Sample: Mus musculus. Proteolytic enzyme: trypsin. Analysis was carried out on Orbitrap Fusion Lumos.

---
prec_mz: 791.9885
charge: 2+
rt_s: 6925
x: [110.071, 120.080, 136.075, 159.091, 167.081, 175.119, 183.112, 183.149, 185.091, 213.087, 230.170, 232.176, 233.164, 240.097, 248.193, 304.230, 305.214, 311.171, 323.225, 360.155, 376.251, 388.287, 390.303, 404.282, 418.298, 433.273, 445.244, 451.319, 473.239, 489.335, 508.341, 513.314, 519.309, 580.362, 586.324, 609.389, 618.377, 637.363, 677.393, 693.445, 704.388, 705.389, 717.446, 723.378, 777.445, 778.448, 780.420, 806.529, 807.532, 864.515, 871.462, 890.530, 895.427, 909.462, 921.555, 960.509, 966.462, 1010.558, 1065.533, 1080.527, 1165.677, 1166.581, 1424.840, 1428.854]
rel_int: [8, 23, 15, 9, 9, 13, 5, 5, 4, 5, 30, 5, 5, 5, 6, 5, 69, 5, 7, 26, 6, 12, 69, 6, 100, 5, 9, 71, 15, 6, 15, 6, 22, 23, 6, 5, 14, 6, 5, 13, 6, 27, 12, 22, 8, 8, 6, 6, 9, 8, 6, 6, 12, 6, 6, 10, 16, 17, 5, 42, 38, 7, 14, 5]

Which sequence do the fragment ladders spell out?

Neutral precursor mass: 1581.962 Da, from m/z 791.9885 at charge 2+.

Reading from the C-terminal end, the y series starts at water plus a proton (19.018):
y1 451.319: +432.301 = K(+304.21)
y2 580.362: +129.043 = E
y3 693.445: +113.083 = L/I
y4 806.529: +113.084 = L/I
y5 921.555: +115.026 = D
y7 1165.677: +244.122 = a gap, perhaps F + P, or L/I + M
Step from the last y ion to MH+: 417.29 = L/I with the terminal +304.21

b series, reading in from the N-terminus, initial value a proton (1.007):
b1 418.298: +417.291 = L/I with the terminal +304.21
b? 777.445: +359.147 = unidentified residues
b? 890.530: +113.085 = L/I
Last b -> MH+ - H2O (whole peptide): 674.43 = unidentified residues

What the steps support is [+304.2071]-L[244.122]DLLEK[+304.2071]; they leave the rest open. Any L could be I.

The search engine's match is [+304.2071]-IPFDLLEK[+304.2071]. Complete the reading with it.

244.122 Da is PF, whose residues add up to 244.121.
Whole peptide: calculated 1581.963 Da, measured 1581.962.

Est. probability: 99%
Explained peaks: 120.08 -> F immonium | 305.21 -> cleaved tag | 360.16 -> internal PFD | 390.30 -> a1 | 418.30 -> b1 | 451.32 -> y1 | 473.24 -> internal PFDL | 580.36 -> y2 | 586.32 -> internal PFDLL | 693.45 -> y3 | 777.45 -> b4 | 806.53 -> y4 | 890.53 -> b5 | 921.56 -> y5 | 1165.68 -> y7